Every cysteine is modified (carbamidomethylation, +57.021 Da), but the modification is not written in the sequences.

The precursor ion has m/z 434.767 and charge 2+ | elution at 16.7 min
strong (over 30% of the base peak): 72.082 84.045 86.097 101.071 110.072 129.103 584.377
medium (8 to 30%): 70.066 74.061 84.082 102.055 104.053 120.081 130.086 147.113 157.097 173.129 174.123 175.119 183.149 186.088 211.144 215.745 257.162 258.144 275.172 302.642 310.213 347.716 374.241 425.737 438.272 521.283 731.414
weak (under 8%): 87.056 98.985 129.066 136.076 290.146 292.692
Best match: VGQPLVQK
Confidence in the match: confident
Mods: none; Chemical formula: C39H69N11O11; Measured neutral mass: 867.519 Da; Residues whose order the peaks leave open: V1-G2, P4-L5
Explained peaks: {"y1": 147.113, "y2": 275.172, "y3": 374.241, "y5": 584.377, "y5 2+": 292.692, "b2": 157.097, "y1-NH3": 130.086, "y2-NH3": 258.144, "a2": 129.103, "a3": 257.162, "int. PL-CO": 183.149, "int. GQ": 186.088, "int. PL": 211.144, "int. PLV": 310.213, "int. QPLV": 438.272, "imm(P)": 70.066, "imm(V)": 72.082, "imm(Q-NH3)": 84.045, "imm(K-NH3)": 84.082, "imm(L/I)": 86.097, "imm(Q)": 101.071}

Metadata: Sampled organism(s): Echinococcus multilocularis. Recorded for this sample: material: metacestode vesicle tissue; method: nanoLC C18, Q Exactive, data-dependent label-free. Protein cleavage by trypsin. Fragmented using HCD.